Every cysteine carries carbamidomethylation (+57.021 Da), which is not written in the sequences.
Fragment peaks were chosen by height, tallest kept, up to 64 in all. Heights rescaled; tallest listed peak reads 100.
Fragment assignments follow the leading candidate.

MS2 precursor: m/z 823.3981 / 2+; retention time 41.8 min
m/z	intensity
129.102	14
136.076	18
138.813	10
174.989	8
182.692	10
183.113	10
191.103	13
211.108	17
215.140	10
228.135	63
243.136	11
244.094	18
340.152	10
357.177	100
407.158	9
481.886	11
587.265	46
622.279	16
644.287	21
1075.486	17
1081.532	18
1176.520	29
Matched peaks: 191.103 y2 +TA; 587.265 y6; 644.287 y7 +G; 1075.486 y11; 1176.520 y12 +T; 228.135 b2 +LN; 357.177 b3 +E; 211.108 b2-NH3; 340.152 b3-NH3; 215.140 internal-LT; 244.094 internal-NE
Candidate peptides:
1) LNELTSTDKGPPDSTA, strong, 90%
PTMs: none; Monoisotopic mass: 1644.7843 Da; Mass error: -1.6 ppm; Matched intensity: 72%; Backbone bonds with an ion: 7 of 15; Neutral mass: 1644.782 Da; Order taken from the database: L1-N2, S6-K9, P11-S14, T15-A16

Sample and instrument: The specimen is from Marchantia polymorpha. The peptides result from digestion with trypsin. These are HCD spectra acquired on Q Exactive.